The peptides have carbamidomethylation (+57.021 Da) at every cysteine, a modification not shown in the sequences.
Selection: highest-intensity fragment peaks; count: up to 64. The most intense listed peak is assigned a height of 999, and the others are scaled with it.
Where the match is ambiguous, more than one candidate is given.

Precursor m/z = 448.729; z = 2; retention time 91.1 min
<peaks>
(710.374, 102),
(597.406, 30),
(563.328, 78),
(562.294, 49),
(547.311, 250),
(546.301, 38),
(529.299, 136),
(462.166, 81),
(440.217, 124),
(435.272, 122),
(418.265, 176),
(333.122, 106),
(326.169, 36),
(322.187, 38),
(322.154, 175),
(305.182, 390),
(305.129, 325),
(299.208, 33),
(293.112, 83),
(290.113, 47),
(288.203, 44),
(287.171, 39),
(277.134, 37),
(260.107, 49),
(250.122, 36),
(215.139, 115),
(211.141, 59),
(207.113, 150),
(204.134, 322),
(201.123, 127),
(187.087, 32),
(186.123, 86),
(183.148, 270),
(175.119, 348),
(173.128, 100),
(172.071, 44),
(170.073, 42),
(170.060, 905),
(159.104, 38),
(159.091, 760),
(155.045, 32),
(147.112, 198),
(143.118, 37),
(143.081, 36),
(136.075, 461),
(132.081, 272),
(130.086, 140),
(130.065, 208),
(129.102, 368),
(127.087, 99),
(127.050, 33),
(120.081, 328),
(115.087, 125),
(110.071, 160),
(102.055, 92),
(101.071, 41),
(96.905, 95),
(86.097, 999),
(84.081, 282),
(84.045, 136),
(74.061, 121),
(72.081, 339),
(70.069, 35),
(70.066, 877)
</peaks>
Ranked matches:
  WYELTGK (99%)
Chemical formula: C43H61N9O12
Theoretical neutral mass: 895.4440 Da
Intensity explained: 48%
Bond coverage: 6 of 6
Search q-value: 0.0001
Fragment assignments:
<peaks>
(710.374, 102) "y6",
(597.406, 30) "?",
(563.328, 78) "?",
(562.294, 49) "?",
(547.311, 250) "y5",
(546.301, 38) "?",
(529.299, 136) "y5-H2O",
(462.166, 81) "?",
(440.217, 124) "p-NH3^2+",
(435.272, 122) "?",
(418.265, 176) "y4",
(333.122, 106) "?",
(326.169, 36) "?",
(322.187, 38) "?",
(322.154, 175) "a2",
(305.182, 390) "y3",
(305.129, 325) "?",
(299.208, 33) "?",
(293.112, 83) "?",
(290.113, 47) "?",
(288.203, 44) "?",
(287.171, 39) "y3-H2O",
(277.134, 37) "?",
(260.107, 49) "?",
(250.122, 36) "?",
(215.139, 115) "?",
(211.141, 59) "?",
(207.113, 150) "?",
(204.134, 322) "y2",
(201.123, 127) "y4-NH3^2+",
(187.087, 32) "?",
(186.123, 86) "y2-H2O",
(183.148, 270) "?",
(175.119, 348) "?",
(173.128, 100) "?",
(172.071, 44) "?",
(170.073, 42) "?",
(170.060, 905) "?",
(159.104, 38) "?",
(159.091, 760) "Imm-W",
(155.045, 32) "?",
(147.112, 198) "y1",
(143.118, 37) "?",
(143.081, 36) "?",
(136.075, 461) "Imm-Y",
(132.081, 272) "?",
(130.086, 140) "y1-NH3",
(130.065, 208) "?",
(129.102, 368) "y1-H2O",
(127.087, 99) "?",
(127.050, 33) "?",
(120.081, 328) "?",
(115.087, 125) "?",
(110.071, 160) "?",
(102.055, 92) "Imm-E",
(101.071, 41) "?",
(96.905, 95) "?",
(86.097, 999) "Imm-L/I",
(84.081, 282) "Imm-K-NH3",
(84.045, 136) "Imm-E-H2O",
(74.061, 121) "Imm-T",
(72.081, 339) "?",
(70.069, 35) "?",
(70.066, 877) "?"
</peaks>

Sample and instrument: Experimental condition: organism: cyanobacterial consortium (Candidatus Phormidium alkaliphilum with heterotrophic bacteria); material: cell pellet; treatment: 13C-bicarbonate (2% 13C); setting: stirred photobioreactor, 16:8 h light:dark. Digestion enzyme: trypsin. The mass spectrometer used was Q Exactive, with HCD as the fragmentation method.